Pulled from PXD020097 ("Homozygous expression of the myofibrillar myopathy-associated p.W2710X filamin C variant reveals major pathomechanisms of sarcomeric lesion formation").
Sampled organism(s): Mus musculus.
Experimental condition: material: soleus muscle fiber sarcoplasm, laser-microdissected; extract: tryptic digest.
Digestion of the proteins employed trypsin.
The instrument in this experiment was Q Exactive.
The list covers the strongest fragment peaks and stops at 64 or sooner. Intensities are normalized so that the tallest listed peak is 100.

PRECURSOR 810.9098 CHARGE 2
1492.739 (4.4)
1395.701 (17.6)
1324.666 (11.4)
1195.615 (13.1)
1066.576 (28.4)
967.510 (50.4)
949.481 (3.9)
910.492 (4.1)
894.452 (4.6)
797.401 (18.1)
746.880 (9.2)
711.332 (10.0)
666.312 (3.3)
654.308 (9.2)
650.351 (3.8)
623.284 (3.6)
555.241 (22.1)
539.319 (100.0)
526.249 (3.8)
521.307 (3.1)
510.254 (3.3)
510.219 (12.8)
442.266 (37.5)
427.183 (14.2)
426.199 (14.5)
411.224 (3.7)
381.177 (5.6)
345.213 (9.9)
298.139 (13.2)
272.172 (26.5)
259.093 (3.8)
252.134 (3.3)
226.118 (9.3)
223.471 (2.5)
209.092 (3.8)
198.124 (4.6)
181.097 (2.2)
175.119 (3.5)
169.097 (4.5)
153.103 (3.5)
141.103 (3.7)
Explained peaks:
- 345.213: y3 +PTK
- 442.266: y4 +P
- 539.319: y5 +P
- 797.401: y7 +EE
- 910.492: y8 +I
- 967.510: y9 +G
- 1066.576: y10 +V
- 1195.615: y11 +E
- 1324.666: y12 +E
- 1395.701: y13 +A
- 746.880: y14^2 +P
- 226.118: b2 +(+57.02)-AP
- 426.199: b4 +AE
- 555.241: b5 +E
- 654.308: b6 +V
- 711.332: b7 +G
- 521.307: y5-H2O
- 650.351: y6-H2O
- 198.124: a2
- 141.103: int. PA-CO
- 169.097: int. PA
- 259.093: int. EE
- 298.139: int. PAE
- 427.183: int. PAEE
- 526.249: int. PAEEV
Call: (+57.02)-APAEEVGIEEPPPTK (strong, 85%)
Mods: carbamidomethylation on the N-terminus | Monoisotopic mass: 1619.8043 Da | Error: +0.5 ppm | Cleavages seen: 11 of 14 | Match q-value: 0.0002 | Organism: Mus musculus | Observed mass: 1619.805 Da | Residues the ladder does not order: P13-K15